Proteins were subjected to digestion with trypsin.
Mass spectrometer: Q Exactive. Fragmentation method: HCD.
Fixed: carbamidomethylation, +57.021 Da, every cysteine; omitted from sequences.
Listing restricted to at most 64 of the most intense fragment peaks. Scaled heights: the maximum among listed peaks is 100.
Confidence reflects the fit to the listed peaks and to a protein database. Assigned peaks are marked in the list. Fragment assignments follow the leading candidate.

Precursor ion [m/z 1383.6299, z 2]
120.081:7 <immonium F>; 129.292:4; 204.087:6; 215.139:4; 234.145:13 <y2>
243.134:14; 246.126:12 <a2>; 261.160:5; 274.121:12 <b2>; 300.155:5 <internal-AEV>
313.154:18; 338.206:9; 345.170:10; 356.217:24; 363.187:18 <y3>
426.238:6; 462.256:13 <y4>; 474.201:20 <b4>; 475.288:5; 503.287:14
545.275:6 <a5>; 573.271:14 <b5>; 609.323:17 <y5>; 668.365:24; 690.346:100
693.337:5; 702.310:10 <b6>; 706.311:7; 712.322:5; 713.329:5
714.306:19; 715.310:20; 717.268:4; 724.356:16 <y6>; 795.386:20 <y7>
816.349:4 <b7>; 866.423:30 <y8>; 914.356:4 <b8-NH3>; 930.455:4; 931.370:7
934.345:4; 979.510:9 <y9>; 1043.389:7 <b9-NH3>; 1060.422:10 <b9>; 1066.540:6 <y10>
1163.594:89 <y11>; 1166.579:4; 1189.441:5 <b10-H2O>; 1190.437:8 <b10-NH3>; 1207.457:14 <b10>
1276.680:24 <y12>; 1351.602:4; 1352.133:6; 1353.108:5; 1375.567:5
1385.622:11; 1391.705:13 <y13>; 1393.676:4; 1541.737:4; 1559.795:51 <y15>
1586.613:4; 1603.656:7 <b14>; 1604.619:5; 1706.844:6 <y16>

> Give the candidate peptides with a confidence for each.
CIAEVENDEM(ox)PADLPSLAADFVESK
Assignment confidence: 0.99

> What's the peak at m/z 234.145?
m/z 234.145 = y2; the last 2 residues (SK), charge 1+.